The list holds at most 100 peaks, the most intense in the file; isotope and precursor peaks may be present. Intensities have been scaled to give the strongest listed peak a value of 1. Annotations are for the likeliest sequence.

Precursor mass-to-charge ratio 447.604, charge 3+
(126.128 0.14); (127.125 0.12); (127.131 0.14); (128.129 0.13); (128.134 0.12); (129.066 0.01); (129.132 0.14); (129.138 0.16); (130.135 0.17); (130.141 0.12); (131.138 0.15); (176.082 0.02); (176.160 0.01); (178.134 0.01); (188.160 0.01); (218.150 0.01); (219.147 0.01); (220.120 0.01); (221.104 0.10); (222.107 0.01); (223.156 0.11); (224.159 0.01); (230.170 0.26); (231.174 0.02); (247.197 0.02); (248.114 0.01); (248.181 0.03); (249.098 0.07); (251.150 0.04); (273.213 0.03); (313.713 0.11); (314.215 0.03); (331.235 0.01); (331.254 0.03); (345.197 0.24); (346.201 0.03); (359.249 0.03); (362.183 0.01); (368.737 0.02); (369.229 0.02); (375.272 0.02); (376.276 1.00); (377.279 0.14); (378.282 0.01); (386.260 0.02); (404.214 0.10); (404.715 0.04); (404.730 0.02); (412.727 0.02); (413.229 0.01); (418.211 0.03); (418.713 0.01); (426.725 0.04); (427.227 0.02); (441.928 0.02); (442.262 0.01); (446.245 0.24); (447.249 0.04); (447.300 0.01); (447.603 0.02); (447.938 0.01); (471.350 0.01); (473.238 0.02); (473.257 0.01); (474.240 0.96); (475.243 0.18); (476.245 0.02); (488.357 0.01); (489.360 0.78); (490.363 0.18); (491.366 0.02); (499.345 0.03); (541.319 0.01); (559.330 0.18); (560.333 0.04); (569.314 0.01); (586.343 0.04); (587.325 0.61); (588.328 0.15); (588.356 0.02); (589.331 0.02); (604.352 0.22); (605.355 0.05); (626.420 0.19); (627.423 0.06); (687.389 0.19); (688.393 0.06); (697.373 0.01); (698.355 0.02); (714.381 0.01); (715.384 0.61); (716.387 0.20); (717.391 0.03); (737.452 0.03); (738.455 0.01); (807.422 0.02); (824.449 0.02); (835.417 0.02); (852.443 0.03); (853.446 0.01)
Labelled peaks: 376.28 is y1 +K(+229.16) | 489.36 is y2 +I | 626.42 is y3 +H | 313.71 is y3^2 | 345.20 is b1 +(+229.16)-D | 474.24 is b2 +E | 587.33 is b3 +L | 715.38 is b4 +Q | 852.44 is b5 +H | 426.73 is b5^2 | 359.25 is y1-17 | 471.35 is y2-18 | 737.45 is y4-17 | 369.23 is y4-17^2 | 569.31 is b3-18 | 697.37 is b4-18 | 698.36 is b4-17 | 835.42 is b5-17 | 418.21 is b5-17^2 | 559.33 is a3 | 687.39 is a4 | 824.45 is a5 | 441.93 is precursor-17^3 | 447.60 is precursor^3 | 223.16 is internal HI-28 | 251.15 is internal HI | 230.17 is tag ion | 126.13 is tag reporter | 127.13 is tag reporter | 127.13 is tag reporter | 128.13 is tag reporter | 128.13 is tag reporter | 129.13 is tag reporter | 129.14 is tag reporter | 130.14 is tag reporter | 130.14 is tag reporter | 131.14 is tag reporter | 224.16 is internal HI-28+i | 231.17 is tag ion+i | 314.22 is y3^2+i | 346.20 is b1+i | 377.28 is y1+i | 378.28 is y1+2i | 418.71 is b5-17^2+i | 427.23 is b5^2+i | 442.26 is precursor-17^3+i | 447.94 is precursor^3+i | 475.24 is b2+i | 476.25 is b2+2i | 490.36 is y2+i | 491.37 is y2+2i | 560.33 is a3+i | 588.33 is b3+i | 589.33 is b3+2i | 627.42 is y3+i | 688.39 is a4+i | 716.39 is b4+i | 717.39 is b4+2i | 738.46 is y4-17+i | 853.45 is b5+i
Peptide: (+229.16)-DELQHIK(+229.16)
Chance of being right: 98%
Modified residues: a TMT 6/10/11-plex tag on the N-terminus and a TMT 6/10/11-plex tag on K7
Formula: C54[13C]8H103N13[15N]2O17
Cleavages seen: 6 of 6
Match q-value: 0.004
From protein: IP16893p (CG34242-RA, A1A6X2)
Location: 50-56
Taxon: Drosophila melanogaster
Measured neutral mass: 1339.790 Da
Stretches of unproven order: none

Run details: The biological source of the sample is Drosophila melanogaster. The enzyme used for digestion was trypsin. MS/MS on Orbitrap Fusion, fragmentation by HCD.